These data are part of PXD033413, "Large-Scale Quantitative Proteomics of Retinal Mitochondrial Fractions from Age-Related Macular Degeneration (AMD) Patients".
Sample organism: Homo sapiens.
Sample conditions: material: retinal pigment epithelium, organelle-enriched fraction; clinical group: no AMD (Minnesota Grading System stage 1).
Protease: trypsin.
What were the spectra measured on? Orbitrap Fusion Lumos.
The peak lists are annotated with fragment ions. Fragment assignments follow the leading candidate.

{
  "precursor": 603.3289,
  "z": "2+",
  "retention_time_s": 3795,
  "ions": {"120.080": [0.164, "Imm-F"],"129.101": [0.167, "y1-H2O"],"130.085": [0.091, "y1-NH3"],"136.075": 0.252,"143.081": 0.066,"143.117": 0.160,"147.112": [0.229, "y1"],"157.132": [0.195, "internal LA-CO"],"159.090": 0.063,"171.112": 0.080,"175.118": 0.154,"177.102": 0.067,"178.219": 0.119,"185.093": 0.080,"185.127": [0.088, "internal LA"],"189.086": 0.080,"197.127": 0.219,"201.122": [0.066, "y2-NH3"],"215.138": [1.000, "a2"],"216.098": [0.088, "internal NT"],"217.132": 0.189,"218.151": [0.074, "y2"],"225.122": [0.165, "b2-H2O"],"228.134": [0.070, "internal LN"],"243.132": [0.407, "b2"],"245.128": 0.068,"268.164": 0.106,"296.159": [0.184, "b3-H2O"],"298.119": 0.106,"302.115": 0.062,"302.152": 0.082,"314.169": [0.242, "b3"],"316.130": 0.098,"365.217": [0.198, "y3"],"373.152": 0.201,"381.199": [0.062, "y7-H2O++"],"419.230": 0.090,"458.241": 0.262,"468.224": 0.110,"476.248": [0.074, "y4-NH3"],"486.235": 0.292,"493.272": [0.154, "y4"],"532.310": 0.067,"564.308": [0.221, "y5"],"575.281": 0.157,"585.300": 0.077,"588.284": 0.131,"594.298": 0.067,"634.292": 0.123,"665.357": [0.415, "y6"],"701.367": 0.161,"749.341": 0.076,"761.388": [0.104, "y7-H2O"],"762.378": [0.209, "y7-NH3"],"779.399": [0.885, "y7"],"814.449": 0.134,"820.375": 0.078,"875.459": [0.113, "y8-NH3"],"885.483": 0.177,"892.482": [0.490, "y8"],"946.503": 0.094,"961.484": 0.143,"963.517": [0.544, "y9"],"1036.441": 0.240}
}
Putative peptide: ELALNTAQFAK
Conf.: 99%
Modifications: none
Molecular formula: C54H88N14O17
Calculated mass: 1204.6452 Da
Share of listed intensity explained: 59%
Backbone bonds with an ion: 9 of 10
Protein: Sorting nexin-1 (SNX1, Q13596)
Location: 339-349
Measured neutral mass: 1204.643 Da